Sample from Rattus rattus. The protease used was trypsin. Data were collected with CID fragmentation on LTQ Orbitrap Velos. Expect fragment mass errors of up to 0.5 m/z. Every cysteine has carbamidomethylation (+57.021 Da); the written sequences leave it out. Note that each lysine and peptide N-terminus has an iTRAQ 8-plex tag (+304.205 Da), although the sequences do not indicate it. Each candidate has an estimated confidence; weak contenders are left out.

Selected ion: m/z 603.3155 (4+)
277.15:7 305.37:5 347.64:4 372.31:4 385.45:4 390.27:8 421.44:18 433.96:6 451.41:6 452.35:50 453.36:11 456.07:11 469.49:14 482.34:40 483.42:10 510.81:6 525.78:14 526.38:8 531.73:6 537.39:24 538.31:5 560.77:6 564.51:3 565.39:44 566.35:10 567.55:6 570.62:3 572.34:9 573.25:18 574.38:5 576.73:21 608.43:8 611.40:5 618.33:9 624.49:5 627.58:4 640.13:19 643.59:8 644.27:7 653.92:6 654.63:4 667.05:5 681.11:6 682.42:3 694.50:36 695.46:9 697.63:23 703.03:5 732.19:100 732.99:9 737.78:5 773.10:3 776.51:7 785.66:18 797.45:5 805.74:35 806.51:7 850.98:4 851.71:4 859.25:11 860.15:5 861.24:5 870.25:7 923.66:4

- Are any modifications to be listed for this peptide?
  Yes. Present: dioxidation on M4.

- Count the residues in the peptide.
  It has 17 residues.

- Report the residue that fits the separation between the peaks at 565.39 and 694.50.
  The gap comes to 129.11. The residue that fits is glutamate (E), residue mass 129.04.

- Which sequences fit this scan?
  FLEM[+31.9898]CDDLLARVEPPLR, 0.90

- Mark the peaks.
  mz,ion
452.35,b1+
453.36,b1+ isotope
469.49,y8++
482.34,y4+
483.42,y4+ isotope
525.78,y9++
537.39,a2+
565.39,b2+
566.35,b2+ isotope
573.25,y14+++ or y10-H2O++
611.40,y5+
640.13,y11++
694.50,b3+
695.46,b3+ isotope
697.63,y12++
859.25,y14++
923.66,y15++

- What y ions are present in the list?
  y4, y5, y8, y9, y11, y12, y14 and y15.